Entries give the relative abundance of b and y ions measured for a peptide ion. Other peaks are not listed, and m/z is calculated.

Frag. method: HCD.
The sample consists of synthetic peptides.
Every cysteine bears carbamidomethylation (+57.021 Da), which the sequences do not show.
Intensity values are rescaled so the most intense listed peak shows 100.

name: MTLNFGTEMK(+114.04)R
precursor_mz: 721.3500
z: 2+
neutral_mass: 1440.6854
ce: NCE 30
ms2:
  - [175.119, 12, "y1+"]
  - [233.095, 24, "b2+"]
  - [417.257, 5, "y2+"]
  - [460.222, 11, "b4+"]
  - [491.742, 5, "y7++"]
  - [548.297, 12, "y3+"]
  - [548.764, 7, "y8++"]
  - [605.306, 9, "y9++"]
  - [607.291, 8, "b5+"]
  - [655.830, 4, "y10++"]
  - [664.312, 4, "b6+"]
  - [677.340, 14, "y4+"]
  - [778.388, 19, "y5+"]
  - [835.409, 100, "y6+"]
  - [982.477, 62, "y7+"]
  - [1096.520, 52, "y8+"]
  - [1209.604, 15, "y9+"]
  - [1310.652, 3, "y10+"]

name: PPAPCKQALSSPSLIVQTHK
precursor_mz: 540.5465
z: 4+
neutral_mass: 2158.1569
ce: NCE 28
ms2:
  - [147.113, 9, "y1+"]
  - [195.113, 3, "b2+"]
  - [266.150, 11, "b3+"]
  - [284.172, 6, "y2+"]
  - [306.677, 14, "y5++"]
  - [363.219, 20, "y6++"]
  - [385.219, 14, "y3+"]
  - [390.197, 6, "b7++"]
  - [419.761, 11, "y7++"]
  - [425.716, 9, "b8++"]
  - [482.258, 6, "b9++"]
  - [511.803, 20, "y9++"]
  - [513.278, 34, "y4+"]
  - [523.233, 14, "b5+"]
  - [525.774, 3, "b10++"]
  - [546.318, 3, "y15+++"]
  - [555.319, 11, "y10++"]
  - [569.290, 17, "b11++"]
  - [598.835, 17, "y11++"]
  - [612.346, 100, "y5+"]
  - [632.012, 14, "y17+++"]
  - [651.328, 26, "b6+"]
  - [655.377, 11, "y12++"]
  - [655.691, 3, "y18+++"]
  - [661.332, 63, "b13++"]
  - [688.042, 20, "y19+++"]
  - [690.896, 14, "y13++"]
  - [717.874, 57, "b14++"]
  - [725.430, 49, "y6+"]
  - [754.925, 6, "y14++"]
  - [774.416, 14, "b15++"]
  - [838.515, 6, "y7+"]
  - [925.547, 6, "y8+"]
  - [963.508, 3, "b9+"]
  - [1022.599, 11, "y9+"]
  - [1196.663, 3, "y11+"]

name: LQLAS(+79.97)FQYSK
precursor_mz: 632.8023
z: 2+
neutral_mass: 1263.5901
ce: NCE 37
ms2:
  - [147.113, 22, "y1+"]
  - [234.145, 29, "y2+"]
  - [242.150, 100, "b2+"]
  - [355.234, 8, "b3+"]
  - [397.208, 44, "y3+"]
  - [525.267, 20, "y4+"]
  - [672.335, 21, "y5+"]
  - [839.333, 3, "y6+"]
  - [1023.455, 4, "y8+"]

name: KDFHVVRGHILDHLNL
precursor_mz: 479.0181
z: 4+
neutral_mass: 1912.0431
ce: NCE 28
ms2:
  - [132.102, 54, "y1+"]
  - [244.129, 4, "b2+"]
  - [246.145, 54, "y2+"]
  - [264.632, 8, "b4++"]
  - [359.229, 8, "y3+"]
  - [359.530, 8, "b9+++"]
  - [419.245, 8, "y7++"]
  - [470.262, 12, "b8++"]
  - [473.261, 12, "b12+++"]
  - [508.292, 8, "y13+++"]
  - [516.285, 8, "y9++"]
  - [518.948, 96, "b13+++"]
  - [528.257, 17, "b4+"]
  - [538.791, 58, "b9++"]
  - [556.642, 25, "b14+++"]
  - [557.314, 33, "y14+++"]
  - [594.657, 58, "b15+++"]
  - [595.657, 100, "y15+++"]
  - [611.315, 12, "y5+"]
  - [643.870, 12, "y11++"]
  - [693.404, 12, "y12++"]
  - [709.389, 42, "b12++"]
  - [724.399, 17, "y6+"]
  - [777.918, 38, "b13++"]

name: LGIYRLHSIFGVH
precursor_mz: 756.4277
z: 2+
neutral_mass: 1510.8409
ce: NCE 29
ms2:
  - [156.077, 100, "y1+"]
  - [255.145, 7, "y2+"]
  - [312.167, 15, "y3+"]
  - [427.256, 2, "b7++"]
  - [459.235, 18, "y4+"]
  - [470.772, 15, "b8++"]
  - [527.314, 4, "b9++"]
  - [572.319, 4, "y5+"]
  - [600.848, 4, "b10++"]
  - [603.361, 5, "b5+"]
  - [614.833, 2, "y10++"]
  - [629.359, 32, "b11++"]
  - [659.351, 7, "y6+"]
  - [671.375, 1, "y11++"]
  - [678.893, 11, "b12++"]
  - [716.445, 4, "b6+"]
  - [796.410, 4, "y7+"]
  - [853.504, 8, "b7+"]
  - [940.536, 4, "b8+"]
  - [1053.620, 11, "b9+"]
  - [1200.689, 12, "b10+"]
  - [1257.710, 10, "b11+"]
  - [1356.779, 45, "b12+"]

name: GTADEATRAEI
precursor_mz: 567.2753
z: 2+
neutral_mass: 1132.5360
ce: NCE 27
ms2:
  - [132.102, 24, "y1+"]
  - [159.076, 41, "b2+"]
  - [230.114, 4, "b3+"]
  - [261.145, 4, "y2+"]
  - [332.182, 4, "y3+"]
  - [345.140, 20, "b4+"]
  - [395.209, 2, "y7++"]
  - [401.688, 8, "b8++"]
  - [437.207, 5, "b9++"]
  - [452.722, 2, "y8++"]
  - [474.183, 9, "b5+"]
  - [488.283, 19, "y4+"]
  - [501.728, 10, "b10++"]
  - [538.765, 2, "y10++"]
  - [545.220, 5, "b6+"]
  - [589.330, 62, "y5+"]
  - [646.268, 2, "b7+"]
  - [660.367, 100, "y6+"]
  - [789.410, 66, "y7+"]
  - [802.369, 19, "b8+"]
  - [873.406, 22, "b9+"]
  - [904.437, 93, "y8+"]
  - [975.474, 64, "y9+"]
  - [1002.449, 34, "b10+"]